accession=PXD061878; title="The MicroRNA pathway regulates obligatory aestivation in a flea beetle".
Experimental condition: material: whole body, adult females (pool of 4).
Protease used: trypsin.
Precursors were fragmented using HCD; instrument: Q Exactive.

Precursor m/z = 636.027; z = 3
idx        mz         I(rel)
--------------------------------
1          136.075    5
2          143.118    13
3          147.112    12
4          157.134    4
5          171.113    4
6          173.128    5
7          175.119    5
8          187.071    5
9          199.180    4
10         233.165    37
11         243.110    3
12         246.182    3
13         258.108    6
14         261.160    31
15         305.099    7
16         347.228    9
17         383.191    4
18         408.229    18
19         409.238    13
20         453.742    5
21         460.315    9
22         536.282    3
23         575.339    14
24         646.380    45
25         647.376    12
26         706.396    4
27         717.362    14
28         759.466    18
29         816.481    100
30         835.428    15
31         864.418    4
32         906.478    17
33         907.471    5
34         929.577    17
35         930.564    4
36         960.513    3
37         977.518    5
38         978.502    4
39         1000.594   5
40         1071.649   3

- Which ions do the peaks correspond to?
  [(147.112, "y1"), (246.182, "y2"), (347.228, "y3"), (460.315, "y4"), (575.339, "y5"), (646.380, "y6"), (759.466, "y7"), (816.481, "y8"), (929.577, "y9"), (1000.594, "y10"), (1071.649, "y11"), (261.160, "b2"), (408.229, "b3"), (706.396, "b7"), (835.428, "b8"), (906.478, "b9"), (977.518, "b10"), (233.165, "a2"), (143.118, "int. LG-CO"), (171.113, "int. LG"), (187.071, "int. GE"), (258.108, "int. AGE")]

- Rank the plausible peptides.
  1. FLFLGAGEAAIGIADLTVK [0.99]

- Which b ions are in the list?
  b2, b3, b7, b8, b9 and b10.

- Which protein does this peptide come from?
  Malic enzyme (PSYICH_LOCUS2611, A0A9P0CCI7), residues 332 to 350.